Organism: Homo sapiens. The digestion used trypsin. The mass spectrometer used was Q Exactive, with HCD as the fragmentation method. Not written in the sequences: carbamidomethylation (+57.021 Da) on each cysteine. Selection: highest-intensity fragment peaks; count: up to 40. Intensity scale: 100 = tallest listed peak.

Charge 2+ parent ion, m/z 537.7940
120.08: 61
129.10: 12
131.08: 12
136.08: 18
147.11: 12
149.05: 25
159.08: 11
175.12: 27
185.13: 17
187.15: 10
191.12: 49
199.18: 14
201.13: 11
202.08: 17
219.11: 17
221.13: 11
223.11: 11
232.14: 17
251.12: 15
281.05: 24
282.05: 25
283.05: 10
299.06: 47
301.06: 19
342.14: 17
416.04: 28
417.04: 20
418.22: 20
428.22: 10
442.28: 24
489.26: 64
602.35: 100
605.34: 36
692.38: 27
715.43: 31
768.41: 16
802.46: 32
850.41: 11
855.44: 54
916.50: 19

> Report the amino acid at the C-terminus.
R, that is, arginine.

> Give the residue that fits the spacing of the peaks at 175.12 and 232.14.
They sit 57.02 apart, and that matches glycine (G) (residue mass 57.02).

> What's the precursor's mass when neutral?
Subtract 1.00728 from the m/z and multiply the result by 2: 1073.573 Da.

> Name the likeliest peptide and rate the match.
1. ASNSLIAWGR	0.99

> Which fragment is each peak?
131.08 a2; 159.08 b2; 175.12 y1; 232.14 y2; 342.14 b4-H2O; 418.22 y3; 489.26 y4; 602.35 y5; 715.43 y6; 802.46 y7; 916.50 y8

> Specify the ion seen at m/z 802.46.
m/z: 802.46 | Ion: y7 | Description: the last 7 residues (SLIAWGR), charge 1+

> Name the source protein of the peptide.
DDRGK domain-containing protein 1 (DDRGK1, Q96HY6), residues 297 to 306.